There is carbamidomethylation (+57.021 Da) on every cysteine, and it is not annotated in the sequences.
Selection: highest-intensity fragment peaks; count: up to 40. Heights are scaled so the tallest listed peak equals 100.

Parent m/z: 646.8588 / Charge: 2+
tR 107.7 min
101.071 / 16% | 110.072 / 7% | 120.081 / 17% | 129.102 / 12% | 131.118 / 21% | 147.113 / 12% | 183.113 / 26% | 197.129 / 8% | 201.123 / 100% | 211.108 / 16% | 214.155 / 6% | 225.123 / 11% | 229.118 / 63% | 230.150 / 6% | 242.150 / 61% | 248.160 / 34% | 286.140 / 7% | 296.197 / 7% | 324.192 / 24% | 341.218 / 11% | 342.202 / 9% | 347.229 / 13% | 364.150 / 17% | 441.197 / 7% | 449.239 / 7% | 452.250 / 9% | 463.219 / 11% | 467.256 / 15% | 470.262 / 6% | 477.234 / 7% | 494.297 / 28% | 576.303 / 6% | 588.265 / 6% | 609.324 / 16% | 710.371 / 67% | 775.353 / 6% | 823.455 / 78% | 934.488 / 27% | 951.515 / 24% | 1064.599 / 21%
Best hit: EVLQITDFVTK
How sure: confident, 99%
Modified residues: none
Monoisotopic mass: 1291.7024 Da
Mass error: +0.5 ppm
Bonds covered: 9 of 10
Marked peaks:
- 101.071: immonium Q
- 120.081: immonium F
- 129.102: y1-H2O
- 147.113: y1
- 201.123: a2
- 211.108: b2-H2O
- 214.155: internal LQ-CO
- 229.118: b2
- 230.150: y2-H2O
- 242.150: internal LQ
- 248.160: y2
- 324.192: b3-H2O
- 341.218: internal VLQ
- 342.202: b3
- 347.229: y3
- 364.150: internal TDF
- 452.250: b4-H2O
- 463.219: internal TDFV
- 467.256: y8-H2O++
- 470.262: b4
- 477.234: internal ITDF
- 494.297: y4
- 609.324: y5
- 710.371: y6
- 823.455: y7
- 934.488: y8-NH3
- 951.515: y8
- 1064.599: y9

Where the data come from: Species of origin: Dicentrarchus labrax. Sample details: material: liver; time: 85 days of feeding. Digestion was done with trypsin. Instrument used: Q Exactive.